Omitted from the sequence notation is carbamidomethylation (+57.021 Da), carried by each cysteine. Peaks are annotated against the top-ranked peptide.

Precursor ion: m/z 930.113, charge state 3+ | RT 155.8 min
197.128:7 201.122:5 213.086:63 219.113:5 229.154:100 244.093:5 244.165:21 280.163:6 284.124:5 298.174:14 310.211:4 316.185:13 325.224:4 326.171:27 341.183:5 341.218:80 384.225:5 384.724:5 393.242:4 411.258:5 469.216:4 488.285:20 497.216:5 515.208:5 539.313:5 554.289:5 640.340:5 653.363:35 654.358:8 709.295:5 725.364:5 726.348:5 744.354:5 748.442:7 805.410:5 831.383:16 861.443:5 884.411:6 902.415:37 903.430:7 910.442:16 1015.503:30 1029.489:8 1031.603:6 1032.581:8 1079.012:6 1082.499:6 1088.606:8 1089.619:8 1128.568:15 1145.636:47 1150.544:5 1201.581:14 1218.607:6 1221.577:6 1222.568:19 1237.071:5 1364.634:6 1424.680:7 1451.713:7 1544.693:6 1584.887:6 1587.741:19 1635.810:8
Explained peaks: y6 (744.354) | y7 (831.383) | y8 (902.415) | y9 (1015.503) | y10 (1201.581) | y11 (1364.634) | y14 (1635.810) | y18²⁺ (1029.489) | y19²⁺ (1079.012) | y20²⁺ (1128.568) | b10 (1082.499) | b14 (1424.680) | b15 (1587.741) | y6-H2O (726.348) | y8-H2O (884.411) | b5-H2O (515.208)
Peptide call: STQDTVVTLDALSAYWIASHTTEEK + a sodium ion in place of a proton (+21.982 Da) (site open)
Confidence in the match: toss-up
Precursor neutral mass: 2787.317 Da

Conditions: enzyme=trypsin. Acquisition instrument: Q Exactive Plus.